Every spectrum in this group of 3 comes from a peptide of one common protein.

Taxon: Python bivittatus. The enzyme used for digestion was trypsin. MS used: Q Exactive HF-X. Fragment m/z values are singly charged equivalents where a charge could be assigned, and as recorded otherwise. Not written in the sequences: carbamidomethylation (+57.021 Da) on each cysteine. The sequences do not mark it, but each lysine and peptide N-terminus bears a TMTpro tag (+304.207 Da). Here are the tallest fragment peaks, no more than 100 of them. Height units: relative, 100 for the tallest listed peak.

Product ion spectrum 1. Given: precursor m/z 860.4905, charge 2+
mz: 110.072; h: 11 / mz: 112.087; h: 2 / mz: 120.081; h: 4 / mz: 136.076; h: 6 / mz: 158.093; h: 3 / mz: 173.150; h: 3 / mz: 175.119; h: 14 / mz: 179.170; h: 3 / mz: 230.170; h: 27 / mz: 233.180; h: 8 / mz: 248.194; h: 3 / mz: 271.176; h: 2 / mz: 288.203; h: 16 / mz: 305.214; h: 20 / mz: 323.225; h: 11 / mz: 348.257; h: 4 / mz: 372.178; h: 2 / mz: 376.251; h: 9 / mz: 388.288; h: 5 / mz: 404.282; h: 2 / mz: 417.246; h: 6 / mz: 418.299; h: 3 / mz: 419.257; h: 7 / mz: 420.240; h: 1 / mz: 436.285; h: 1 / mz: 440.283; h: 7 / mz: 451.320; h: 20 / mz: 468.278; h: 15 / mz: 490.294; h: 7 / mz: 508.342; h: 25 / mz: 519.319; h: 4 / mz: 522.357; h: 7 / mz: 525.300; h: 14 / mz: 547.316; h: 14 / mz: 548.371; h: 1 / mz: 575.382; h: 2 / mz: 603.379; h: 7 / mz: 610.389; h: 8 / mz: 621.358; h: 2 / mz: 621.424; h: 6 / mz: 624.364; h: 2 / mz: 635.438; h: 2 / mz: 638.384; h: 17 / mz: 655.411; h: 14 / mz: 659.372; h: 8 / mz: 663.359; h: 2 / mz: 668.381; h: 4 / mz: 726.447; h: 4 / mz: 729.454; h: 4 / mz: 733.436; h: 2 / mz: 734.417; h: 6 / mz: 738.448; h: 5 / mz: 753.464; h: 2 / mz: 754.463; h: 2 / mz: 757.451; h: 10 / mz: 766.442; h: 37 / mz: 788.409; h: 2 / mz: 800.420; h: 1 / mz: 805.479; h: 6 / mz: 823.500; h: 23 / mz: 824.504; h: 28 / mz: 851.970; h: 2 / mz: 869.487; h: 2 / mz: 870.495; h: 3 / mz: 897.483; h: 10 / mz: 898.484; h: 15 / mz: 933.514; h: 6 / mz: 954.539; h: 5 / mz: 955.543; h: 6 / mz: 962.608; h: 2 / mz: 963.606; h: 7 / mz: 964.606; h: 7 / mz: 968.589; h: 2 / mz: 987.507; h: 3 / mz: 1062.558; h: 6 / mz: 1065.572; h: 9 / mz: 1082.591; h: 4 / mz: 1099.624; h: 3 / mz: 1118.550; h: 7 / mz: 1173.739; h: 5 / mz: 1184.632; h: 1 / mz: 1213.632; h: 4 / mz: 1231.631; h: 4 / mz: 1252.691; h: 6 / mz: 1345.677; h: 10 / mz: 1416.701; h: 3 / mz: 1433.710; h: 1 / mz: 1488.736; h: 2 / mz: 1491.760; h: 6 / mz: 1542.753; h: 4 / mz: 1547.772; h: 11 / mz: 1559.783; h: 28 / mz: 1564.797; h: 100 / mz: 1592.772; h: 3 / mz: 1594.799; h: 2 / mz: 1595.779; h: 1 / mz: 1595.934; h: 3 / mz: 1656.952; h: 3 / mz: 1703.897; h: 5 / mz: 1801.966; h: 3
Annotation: 451.320 = y1+, 508.342 = y2+, 655.411 = y3+, 726.447 = y4+, 823.500 = y5+, 954.539 = y6+, 1082.591 = y7+, 468.278 = b1+, 525.300 = b2+, 638.384 = b3+, 766.442 = b4+, 897.483 = b5+, 1065.572 = b7+, 440.283 = a1+, 610.389 = a3+, 738.448 = a4+, 869.487 = a5+, 851.970 = p-NH3++, 120.081 = F immonium, 136.076 = Y immonium, 305.214 = whole tag, 870.495 = a5+ isotope
Best candidate: YGIQMPAFGK [confident]

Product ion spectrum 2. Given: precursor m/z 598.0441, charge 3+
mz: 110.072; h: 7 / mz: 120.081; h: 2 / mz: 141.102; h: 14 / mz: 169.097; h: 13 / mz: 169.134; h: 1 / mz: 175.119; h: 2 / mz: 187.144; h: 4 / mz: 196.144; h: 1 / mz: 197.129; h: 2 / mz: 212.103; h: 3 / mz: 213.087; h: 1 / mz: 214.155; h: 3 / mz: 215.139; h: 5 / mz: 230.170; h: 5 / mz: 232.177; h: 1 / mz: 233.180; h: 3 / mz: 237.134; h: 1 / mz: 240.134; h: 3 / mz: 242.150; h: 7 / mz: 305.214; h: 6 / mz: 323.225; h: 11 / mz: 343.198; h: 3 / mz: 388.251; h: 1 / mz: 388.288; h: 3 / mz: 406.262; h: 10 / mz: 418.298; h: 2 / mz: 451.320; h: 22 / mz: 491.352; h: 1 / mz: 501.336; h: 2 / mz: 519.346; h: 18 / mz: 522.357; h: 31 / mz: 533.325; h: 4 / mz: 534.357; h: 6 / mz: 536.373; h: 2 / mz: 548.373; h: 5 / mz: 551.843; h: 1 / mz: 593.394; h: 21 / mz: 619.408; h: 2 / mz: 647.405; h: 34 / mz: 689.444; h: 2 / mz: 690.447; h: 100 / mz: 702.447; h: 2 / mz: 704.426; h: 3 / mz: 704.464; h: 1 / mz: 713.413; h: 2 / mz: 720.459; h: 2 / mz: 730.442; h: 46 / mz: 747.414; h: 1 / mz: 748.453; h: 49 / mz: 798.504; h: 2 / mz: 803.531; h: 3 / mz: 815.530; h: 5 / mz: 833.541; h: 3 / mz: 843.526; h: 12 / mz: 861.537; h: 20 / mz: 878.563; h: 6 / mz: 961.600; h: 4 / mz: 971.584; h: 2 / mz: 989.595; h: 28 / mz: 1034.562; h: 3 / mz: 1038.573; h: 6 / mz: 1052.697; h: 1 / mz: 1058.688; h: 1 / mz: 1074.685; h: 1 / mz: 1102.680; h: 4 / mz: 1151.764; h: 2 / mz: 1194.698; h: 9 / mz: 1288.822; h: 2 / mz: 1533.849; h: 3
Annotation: 451.320 = y1+, 522.357 = y2+, 593.394 = y3+, 690.447 = y4+, 803.531 = y5+, 406.262 = b1+, 519.346 = b2+, 647.405 = b3+, 748.453 = b4+, 861.537 = b5+, 989.595 = b6+, 1102.680 = b7+, 501.336 = b2-H2O+, 730.442 = b4-H2O+, 843.526 = b5-H2O+, 971.584 = b6-H2O+, 491.352 = a2+, 619.408 = a3+, 720.459 = a4+, 833.541 = a5+, 961.600 = a6+, 1074.685 = a7+, 141.102 = PA-CO internal, 169.097 = PA internal, 187.144 = TL-CO internal, 197.129 = TL-H2O internal, 214.155 = LQ-CO internal, 215.139 = TL internal, 240.134 = PAA internal, 242.150 = LQ internal, 343.198 = LQT internal, 305.214 = whole tag
Best candidate: TLQTLQIPAAK [confident]

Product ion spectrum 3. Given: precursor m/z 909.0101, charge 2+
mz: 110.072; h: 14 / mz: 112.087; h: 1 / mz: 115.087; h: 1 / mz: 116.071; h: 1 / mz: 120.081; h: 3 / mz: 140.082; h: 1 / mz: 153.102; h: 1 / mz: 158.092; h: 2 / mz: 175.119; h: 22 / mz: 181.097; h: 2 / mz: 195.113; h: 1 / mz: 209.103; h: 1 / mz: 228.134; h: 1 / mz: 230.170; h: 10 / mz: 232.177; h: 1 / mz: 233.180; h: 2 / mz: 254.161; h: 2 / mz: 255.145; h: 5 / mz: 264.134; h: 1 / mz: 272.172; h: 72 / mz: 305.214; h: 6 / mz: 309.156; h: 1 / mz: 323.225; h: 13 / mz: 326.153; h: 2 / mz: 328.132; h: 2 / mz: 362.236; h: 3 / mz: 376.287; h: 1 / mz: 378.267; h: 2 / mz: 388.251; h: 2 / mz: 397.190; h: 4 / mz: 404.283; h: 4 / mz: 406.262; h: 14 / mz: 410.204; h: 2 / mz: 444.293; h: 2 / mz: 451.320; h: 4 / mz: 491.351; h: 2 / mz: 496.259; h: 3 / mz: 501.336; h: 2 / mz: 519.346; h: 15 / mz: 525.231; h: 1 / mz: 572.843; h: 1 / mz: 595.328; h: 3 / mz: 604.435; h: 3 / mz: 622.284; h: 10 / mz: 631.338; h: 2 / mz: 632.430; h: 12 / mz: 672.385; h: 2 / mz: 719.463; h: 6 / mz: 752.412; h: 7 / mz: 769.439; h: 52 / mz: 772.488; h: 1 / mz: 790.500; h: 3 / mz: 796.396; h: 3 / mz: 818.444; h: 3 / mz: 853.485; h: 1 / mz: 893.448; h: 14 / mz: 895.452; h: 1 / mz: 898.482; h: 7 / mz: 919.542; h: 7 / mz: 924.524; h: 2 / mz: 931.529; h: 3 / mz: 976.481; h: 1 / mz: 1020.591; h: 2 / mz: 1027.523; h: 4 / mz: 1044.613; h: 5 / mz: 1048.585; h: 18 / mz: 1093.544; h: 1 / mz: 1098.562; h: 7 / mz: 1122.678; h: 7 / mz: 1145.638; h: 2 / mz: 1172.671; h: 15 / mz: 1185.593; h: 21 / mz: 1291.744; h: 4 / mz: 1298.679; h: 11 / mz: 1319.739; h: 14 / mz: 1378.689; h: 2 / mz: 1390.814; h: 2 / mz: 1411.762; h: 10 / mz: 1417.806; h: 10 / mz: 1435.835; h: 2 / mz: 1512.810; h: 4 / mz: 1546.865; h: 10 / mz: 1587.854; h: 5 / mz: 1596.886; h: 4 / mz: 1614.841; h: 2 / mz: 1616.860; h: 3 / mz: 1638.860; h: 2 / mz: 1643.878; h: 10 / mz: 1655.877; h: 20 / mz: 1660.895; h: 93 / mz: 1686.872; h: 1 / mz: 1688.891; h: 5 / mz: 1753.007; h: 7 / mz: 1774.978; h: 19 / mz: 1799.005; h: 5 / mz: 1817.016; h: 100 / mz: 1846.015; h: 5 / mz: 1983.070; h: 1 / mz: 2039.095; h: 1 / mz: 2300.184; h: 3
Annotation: 175.119 = y1+, 444.293 = y4+, 672.385 = y6+, 769.439 = y7+, 898.482 = y8+, 1027.523 = y9+, 1098.562 = y10+, 1185.593 = y11+, 1298.679 = y12+, 1411.762 = y13+, 406.262 = b1+, 519.346 = b2+, 632.430 = b3+, 719.463 = b4+, 790.500 = b5+, 919.542 = b6+, 1048.585 = b7+, 1145.638 = b8+, 158.092 = y1-NH3+, 752.412 = y7-NH3+, 501.336 = b2-H2O+, 772.488 = b5-H2O+, 378.267 = a1+, 491.351 = a2+, 604.435 = a3+, 1020.591 = a7+, 1817.016 = p+, 326.153 = PPM internal, 397.190 = PPMA internal, 496.259 = PPMAV internal, 595.328 = PPMAVV internal, 112.087 = R-NH3 immonium, 305.214 = whole tag
Best candidate: TLISAEEPPMAVVR [confident]

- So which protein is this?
  Ras GTPase-activating-like protein IQGAP1 isoform X1 (IQGAP1, A0A9F2WI77).